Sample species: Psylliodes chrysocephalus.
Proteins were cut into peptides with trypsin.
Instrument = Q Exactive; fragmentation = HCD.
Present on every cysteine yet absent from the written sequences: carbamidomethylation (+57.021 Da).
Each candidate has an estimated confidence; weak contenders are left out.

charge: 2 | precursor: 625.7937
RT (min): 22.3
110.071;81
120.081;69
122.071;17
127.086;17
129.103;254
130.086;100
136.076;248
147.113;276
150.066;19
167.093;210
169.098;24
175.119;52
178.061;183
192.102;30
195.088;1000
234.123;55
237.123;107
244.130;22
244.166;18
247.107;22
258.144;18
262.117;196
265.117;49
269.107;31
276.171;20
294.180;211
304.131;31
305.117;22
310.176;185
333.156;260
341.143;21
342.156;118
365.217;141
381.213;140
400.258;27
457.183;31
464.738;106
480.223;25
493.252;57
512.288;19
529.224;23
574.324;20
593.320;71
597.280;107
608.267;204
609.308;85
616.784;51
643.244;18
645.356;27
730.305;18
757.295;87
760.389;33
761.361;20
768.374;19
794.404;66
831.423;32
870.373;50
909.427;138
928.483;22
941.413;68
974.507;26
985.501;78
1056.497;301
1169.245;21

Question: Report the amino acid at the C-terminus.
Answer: Lysine (K)

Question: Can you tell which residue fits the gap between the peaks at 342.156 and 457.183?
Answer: The spacing of 115.027 matches aspartate (D), whose residue mass is 115.027.

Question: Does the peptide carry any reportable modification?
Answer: Negative.

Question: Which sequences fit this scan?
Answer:
- GHFDADNIAYK | 99%

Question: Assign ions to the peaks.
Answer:
m/z 110.071: imm H
m/z 120.081: imm F
m/z 129.103: y1-H2O+
m/z 130.086: y1-NH3+
m/z 136.076: imm Y
m/z 147.113: y1+
m/z 167.093: a2+
m/z 195.088: b2+
m/z 310.176: y2+
m/z 342.156: b3+
m/z 381.213: y3+
m/z 457.183: b4+
m/z 597.280: y10++
m/z 616.784: precursor-H2O++
m/z 643.244: b6+
m/z 757.295: b7+
m/z 794.404: y7+
m/z 870.373: b8+
m/z 909.427: y8+
m/z 941.413: b9+
m/z 1056.497: y9+

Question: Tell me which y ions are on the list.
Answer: y1, y2, y3, y7, y8, y9 and y10.

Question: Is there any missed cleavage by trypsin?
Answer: None present.

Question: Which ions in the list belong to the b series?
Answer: b2, b3, b4, b6, b7, b8 and b9.